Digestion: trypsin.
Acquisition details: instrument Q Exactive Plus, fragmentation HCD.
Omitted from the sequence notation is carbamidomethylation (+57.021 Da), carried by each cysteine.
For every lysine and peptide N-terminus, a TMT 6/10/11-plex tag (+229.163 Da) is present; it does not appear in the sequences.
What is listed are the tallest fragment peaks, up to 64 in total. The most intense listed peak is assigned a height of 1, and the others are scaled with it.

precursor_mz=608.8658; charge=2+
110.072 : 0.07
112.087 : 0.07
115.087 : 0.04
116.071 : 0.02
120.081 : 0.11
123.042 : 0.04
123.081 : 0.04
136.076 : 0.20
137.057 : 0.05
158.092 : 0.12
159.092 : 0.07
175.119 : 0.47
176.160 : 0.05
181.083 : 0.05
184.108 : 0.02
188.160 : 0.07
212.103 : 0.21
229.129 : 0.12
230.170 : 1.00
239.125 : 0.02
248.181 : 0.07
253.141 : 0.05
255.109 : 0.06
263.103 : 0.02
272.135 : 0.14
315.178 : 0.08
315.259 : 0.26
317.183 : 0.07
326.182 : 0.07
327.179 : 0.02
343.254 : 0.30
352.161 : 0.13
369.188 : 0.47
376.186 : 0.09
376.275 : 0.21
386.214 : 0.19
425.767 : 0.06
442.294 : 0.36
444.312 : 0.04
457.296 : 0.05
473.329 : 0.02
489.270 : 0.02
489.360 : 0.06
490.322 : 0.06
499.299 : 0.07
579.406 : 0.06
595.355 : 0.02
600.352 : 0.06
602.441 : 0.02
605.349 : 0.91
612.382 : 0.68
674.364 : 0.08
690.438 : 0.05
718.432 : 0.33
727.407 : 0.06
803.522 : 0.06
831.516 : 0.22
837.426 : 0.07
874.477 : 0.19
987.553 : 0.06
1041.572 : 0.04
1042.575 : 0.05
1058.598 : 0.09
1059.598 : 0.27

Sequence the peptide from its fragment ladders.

Precursor m/z = 608.8658, charge = 2+, neutral mass = 1215.717 Da.

y ladder, starting at 19.018 for water plus a proton, read from the C-terminus:
y1 175.119: +156.101 = R
y3 386.214: +211.095 = tentatively N + P, order unknown
y4 499.299: +113.085 = L/I
y5 612.382: +113.083 = L/I
y6 727.407: +115.025 = D
y7 874.477: +147.070 = F
Subtract the last y ion from the whole peptide (MH+): 342.25 = L/I with the terminal +229.16

b series, N-terminal residue first, counted from a proton (1.007):
b1 343.254: +342.247 = L/I with the terminal +229.16
b2 490.322: +147.068 = F
b3 605.349: +115.027 = D
b4 718.432: +113.083 = L/I
b5 831.516: +113.084 = L/I
Remaining mass between the last b ion and MH+ - H2O: 367.20 = an open gap

Reading, N- to C-terminus: LFDLL[211.095 Da]R (unresolved stretches are given as masses). L is written for L/I.

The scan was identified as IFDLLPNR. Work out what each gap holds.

PN weighs 211.096, for the gap of 211.095.
Its calculated mass is 1215.718 Da, and the precursor gives 1215.717.

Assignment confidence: 99%
Assigned peaks:
112.087 imm(R-NH3)
120.081 imm(F)
158.092 y1-NH3+
175.119 y1+
184.108 internal-PN-CO
212.103 internal-PN
230.170 tag ion
263.103 internal-FD
272.135 y2-NH3+
315.259 a1+
343.254 b1+
369.188 y3-NH3+
376.186 internal-FDL
386.214 y3+
489.270 internal-FDLL
490.322 b2+
499.299 y4+
595.355 y5-NH3+
600.352 precursor-NH3++
605.349 b3+
612.382 y5+
690.438 a4+
718.432 b4+
727.407 y6+
803.522 a5+
831.516 b5+
874.477 y7+